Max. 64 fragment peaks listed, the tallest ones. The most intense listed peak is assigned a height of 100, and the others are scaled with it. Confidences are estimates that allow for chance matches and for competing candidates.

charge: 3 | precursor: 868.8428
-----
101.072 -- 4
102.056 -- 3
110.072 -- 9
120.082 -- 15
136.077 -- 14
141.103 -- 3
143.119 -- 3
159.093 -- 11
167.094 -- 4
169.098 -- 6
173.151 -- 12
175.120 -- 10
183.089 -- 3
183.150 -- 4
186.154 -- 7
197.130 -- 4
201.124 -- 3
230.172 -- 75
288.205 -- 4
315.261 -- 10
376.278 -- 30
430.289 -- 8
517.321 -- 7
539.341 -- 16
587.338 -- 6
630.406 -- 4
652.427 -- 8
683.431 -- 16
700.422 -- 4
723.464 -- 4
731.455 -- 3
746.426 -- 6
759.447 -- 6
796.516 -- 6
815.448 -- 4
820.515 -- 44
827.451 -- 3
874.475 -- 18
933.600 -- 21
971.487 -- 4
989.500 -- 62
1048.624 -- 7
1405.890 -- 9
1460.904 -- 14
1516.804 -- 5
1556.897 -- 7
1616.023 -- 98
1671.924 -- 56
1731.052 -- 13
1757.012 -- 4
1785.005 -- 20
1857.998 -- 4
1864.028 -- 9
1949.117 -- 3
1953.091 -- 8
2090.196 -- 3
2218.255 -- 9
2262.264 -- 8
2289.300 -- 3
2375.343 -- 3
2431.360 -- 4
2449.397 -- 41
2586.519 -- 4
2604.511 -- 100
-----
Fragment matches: 376.278 y(1) +K(tmt); 539.341 y(2) +Y; 652.427 y(3) +L; 723.464 y(4) +A; 820.515 y(5) +P; 933.600 y(6) +L; 1048.624 y(7) +D; 1405.890 y(8) +K(tmt); 1616.023 y(10) +PL; 1731.052 y(11) +D; 2262.264 y(16); 430.289 b(2) +(tmt)-LS; 517.321 b(3) +S; 630.406 b(4) +L; 759.447 b(5) +E; 874.475 b(6) +D; 989.500 b(7) +D; 1556.897 b(10) +PLK(tmt); 1671.924 b(11) +D; 1785.005 b(12) +L; 1953.091 b(14) +PA; 971.487 b(7)-H2O; 315.261 a(1); 731.455 a(5); 1757.012 a(12); 2604.511 parent; 141.103 internal PA-CO; 169.098 internal PA; 201.124 internal SL; 683.431 internal DPLK(tmt); 796.516 internal PLK(tmt)DL; 102.056 E immonium; 136.077 Y immonium; 230.172 tag ion
First choice: (tmt)-LSSLEDDPLK(tmt)DLPALYK(tmt), firm
Modifications: a TMT 6/10/11-plex tag on the N-terminus, a TMT 6/10/11-plex tag on K10 and a TMT 6/10/11-plex tag on K17
Monoisotopic mass: 2603.5031 Da
Cleavages seen: 15 of 16
Taxon: Cupriavidus necator
Precursor neutral mass: 2603.507 Da
Residues the ladder does not order: P8-L9

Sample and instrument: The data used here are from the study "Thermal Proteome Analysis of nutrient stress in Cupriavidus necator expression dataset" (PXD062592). The origin of the sample is Cupriavidus necator H16. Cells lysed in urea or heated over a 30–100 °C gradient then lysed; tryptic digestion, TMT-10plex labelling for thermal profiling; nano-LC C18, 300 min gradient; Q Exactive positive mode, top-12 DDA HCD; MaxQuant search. Sample details: strain: H16; material: cells. Proteolysis was carried out with trypsin. The instrument in this experiment was Q Exactive. Charge deconvolution was applied to those fragments whose charge was readable.